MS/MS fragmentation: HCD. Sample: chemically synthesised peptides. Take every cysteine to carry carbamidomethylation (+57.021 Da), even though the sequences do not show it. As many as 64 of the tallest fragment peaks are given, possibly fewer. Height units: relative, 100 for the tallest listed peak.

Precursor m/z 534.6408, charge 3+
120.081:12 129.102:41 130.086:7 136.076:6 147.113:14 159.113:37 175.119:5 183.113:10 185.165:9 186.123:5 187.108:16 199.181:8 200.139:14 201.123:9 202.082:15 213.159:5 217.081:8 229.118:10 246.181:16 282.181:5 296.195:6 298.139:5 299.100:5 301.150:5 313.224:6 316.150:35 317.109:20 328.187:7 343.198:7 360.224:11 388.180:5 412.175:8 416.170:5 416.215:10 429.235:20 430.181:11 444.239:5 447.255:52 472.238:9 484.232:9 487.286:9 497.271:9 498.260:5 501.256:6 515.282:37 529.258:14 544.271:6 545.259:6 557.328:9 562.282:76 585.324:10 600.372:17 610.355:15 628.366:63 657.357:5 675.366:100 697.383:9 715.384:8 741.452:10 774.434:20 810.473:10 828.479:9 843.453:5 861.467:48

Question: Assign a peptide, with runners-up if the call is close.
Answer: AKTDVLISVLDSNVK, 99%

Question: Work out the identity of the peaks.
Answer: y6 (675.37) | y5 (562.28) | b6 (628.37) | y4 (447.26) | y8 (861.47) | y1-H2O (129.10) | b5 (515.28) | int. SV-CO (159.11) | int. TDV (316.15) | y7 (774.43) | int. TDVL (429.24) | int. DSN (317.11) | a6 (600.37) | int. SV (187.11) | y2 (246.18) | int. SN (202.08) | b6-H2O (610.36) | b2 (200.14) | y1 (147.11) | y3 (360.22) | b8-H2O (810.47) | b4 (416.22) | int. LD (229.12) | b7 (741.45) | b2-NH3 (183.11) | b8 (828.48) | a5 (487.29) | int. VL-CO (185.17) | b5-H2O (497.27) | int. IS (201.12) | int. TD (217.08) | y3-NH3 (343.20) | y1-NH3 (130.09) | int. DVL (328.19) | y5-H2O (544.27) | y5-NH3 (545.26) | b5-NH3 (498.26) | int. DSN-H2O (299.10) | y8-H2O (843.45) | int. SNV (301.15) | int. VL (213.16) | int. TDV-H2O (298.14) | y6-H2O (657.36)

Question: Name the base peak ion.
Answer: m/z 675.366 is due to y6, that is, the last 6 residues (LDSNVK), charge 1+.

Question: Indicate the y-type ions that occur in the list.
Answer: y1, y2, y3, y4, y5, y6, y7 and y8.